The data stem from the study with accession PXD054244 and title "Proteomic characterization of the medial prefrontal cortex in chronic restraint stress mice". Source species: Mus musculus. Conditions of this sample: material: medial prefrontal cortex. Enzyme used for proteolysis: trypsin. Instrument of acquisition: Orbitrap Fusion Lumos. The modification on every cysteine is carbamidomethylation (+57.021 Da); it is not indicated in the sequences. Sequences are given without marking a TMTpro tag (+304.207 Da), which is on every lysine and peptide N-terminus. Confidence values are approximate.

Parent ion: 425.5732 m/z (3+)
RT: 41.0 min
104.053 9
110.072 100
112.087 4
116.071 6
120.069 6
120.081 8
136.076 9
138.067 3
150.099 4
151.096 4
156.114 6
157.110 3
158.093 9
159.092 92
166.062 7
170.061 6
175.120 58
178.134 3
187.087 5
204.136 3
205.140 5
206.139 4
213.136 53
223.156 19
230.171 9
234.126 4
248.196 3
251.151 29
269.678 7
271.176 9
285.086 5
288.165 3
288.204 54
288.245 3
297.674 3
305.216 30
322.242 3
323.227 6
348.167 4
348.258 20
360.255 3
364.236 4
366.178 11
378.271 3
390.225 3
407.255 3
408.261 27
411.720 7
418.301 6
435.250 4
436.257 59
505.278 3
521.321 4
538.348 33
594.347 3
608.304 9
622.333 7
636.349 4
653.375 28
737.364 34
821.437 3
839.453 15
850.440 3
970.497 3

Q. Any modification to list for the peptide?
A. No.

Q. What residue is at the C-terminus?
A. Arginine, i.e. R.

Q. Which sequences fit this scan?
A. MWDLHLR
ID confidence: 0.99

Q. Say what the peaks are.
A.
104.053	Imm-M
110.072	Imm-H
112.087	Imm-R-NH3
157.110	y1-H2O+
158.093	y1-NH3+
159.092	Imm-W
175.120	y1+
213.136	y3++
223.156	int(LH-CO)
251.151	int(LH)
269.678	y4++
271.176	y2-NH3+
288.204	y2+
305.216	intact tag
364.236	int(LHL)
366.178	int(DLH)
407.255	y3-H2O+
408.261	a1+
411.720	y6-NH3++
436.257	b1+
521.321	y4-NH3+
538.348	y4+
594.347	a2+
622.333	b2+
636.349	y5-NH3+
653.375	y5+
737.364	b3+
839.453	y6+

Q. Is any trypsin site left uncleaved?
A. Count: 0.

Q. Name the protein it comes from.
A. DmX-like protein 1 (Dmxl1, Q6PNC0), residues 882 to 888.

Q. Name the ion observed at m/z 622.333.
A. Assignment for m/z 622.333: b2+, i.e. the first 2 residues (MW), charge 1+.